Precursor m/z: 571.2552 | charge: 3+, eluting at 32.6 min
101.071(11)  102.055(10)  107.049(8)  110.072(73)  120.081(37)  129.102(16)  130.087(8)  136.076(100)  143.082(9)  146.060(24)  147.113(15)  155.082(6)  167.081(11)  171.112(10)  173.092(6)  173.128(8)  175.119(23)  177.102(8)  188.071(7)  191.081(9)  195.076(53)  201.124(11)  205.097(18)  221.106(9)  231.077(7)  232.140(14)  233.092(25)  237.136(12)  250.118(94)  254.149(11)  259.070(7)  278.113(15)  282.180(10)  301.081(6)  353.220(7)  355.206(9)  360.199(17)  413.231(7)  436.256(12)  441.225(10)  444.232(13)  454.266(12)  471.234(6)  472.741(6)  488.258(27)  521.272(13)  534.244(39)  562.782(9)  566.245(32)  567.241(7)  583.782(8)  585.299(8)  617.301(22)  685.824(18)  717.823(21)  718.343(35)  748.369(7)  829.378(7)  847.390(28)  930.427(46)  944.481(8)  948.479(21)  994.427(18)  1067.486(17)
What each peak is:
175.119	y1 +R
232.140	y2 +G
360.199	y3 +Q
488.258	y4 +Q
617.301	y5 +E
847.390	y7 +ET
566.245	y9^2 +HM[+15.9949]
717.823	y12^2 +GFV
278.113	b2 +NY
471.234	y4-NH3
829.378	y7-H2O
930.427	y8-CH4SO
1067.486	y9-CH4SO
534.244	y9-CH4SO^2
685.824	y12-CH4SO^2
250.118	a2
177.102	internal GF-CO
205.097	internal GF
237.136	internal VH
441.225	internal GFVH
101.071	imm Q
102.055	imm E
110.072	imm H
120.081	imm F
136.076	imm Y
Peptide candidates:
1) NYGFVHM[+15.9949]ETEQQGR (prob. 99%)
Modified residues: oxidation on M7 | Calculated mass: 1710.7420 Da | Matched intensity: 60% | Cleavages seen: 8 of 13 | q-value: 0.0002 | Organism: Drosophila melanogaster | Precursor neutral mass: 1710.744 Da | Order not shown by the fragments: N1-Y2, G3-V5, H6-M7, E8-T9

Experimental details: Material from Drosophila melanogaster was analysed. Enzymatic digestion was performed using trypsin. Acquisition: HCD on Q Exactive.